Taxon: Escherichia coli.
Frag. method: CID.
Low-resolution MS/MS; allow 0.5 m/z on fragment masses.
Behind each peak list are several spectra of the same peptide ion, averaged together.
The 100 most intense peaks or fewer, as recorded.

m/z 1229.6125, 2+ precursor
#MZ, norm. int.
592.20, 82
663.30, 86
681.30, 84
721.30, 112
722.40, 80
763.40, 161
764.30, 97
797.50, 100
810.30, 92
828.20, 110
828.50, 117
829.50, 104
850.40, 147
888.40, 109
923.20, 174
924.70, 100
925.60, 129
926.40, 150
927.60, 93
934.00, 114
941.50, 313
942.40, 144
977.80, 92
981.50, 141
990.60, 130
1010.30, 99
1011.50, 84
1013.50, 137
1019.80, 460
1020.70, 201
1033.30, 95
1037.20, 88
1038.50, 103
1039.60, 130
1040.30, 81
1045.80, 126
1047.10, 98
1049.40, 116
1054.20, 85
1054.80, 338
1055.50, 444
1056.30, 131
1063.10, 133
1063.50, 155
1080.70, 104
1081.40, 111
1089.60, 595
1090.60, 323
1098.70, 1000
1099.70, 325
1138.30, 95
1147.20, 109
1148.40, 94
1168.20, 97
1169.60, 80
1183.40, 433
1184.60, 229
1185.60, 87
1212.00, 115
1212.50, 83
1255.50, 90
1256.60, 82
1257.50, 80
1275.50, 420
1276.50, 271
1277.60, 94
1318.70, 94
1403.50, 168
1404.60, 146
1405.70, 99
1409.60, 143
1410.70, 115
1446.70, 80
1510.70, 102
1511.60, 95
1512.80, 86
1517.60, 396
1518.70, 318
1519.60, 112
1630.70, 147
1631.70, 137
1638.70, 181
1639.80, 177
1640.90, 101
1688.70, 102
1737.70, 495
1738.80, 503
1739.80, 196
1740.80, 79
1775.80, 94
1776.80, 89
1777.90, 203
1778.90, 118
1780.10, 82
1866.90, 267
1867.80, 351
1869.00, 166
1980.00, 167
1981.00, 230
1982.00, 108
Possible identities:
- GYLSPYFINKPETGAVELESPF (firm)
Modified residues: none
Protein match: Chaperonin GroEL (groEL, P0A6F5)
Order not shown by the fragments: G1-L3, P5-Y6, P11-E12, G14-A15, E19-S20, P21-F22
Interpreted peaks: 1098.70 b20(2+), 1738.80 b16 M+1, 1737.70 b16, 1019.80 y18(2+), 1055.50 b9, 1183.40 b10, 1275.50 y12, 1517.60 y14, 1867.80 b17 M+1, 1518.70 y14 M+1, 941.50 b8, 1276.50 y12 M+1, 1866.90 b17, 1981.00 b18 M+1, 1184.60 b10 M+1, 1777.90 y16, 1638.70 b15, 1639.80 b15 M+1, 1403.50 y13, 1980.00 b18, 1630.70 y15, 1404.60 y13 M+1, 942.40 b8 M+1, 1409.60 b12, 1631.70 y15 M+1, 1063.10 y19(2+), 1056.30 b9 M+1, 1778.90 y16 M+1, 1049.40 y10, 1410.70 b12 M+1, 721.30 y6, 828.20 b7, 1038.50 b9-NH3, 1510.70 b13, 1511.60 b13 M+1, 810.30 b7-H2O, 663.30 b6-H2O, 681.30 b6, 592.20 y5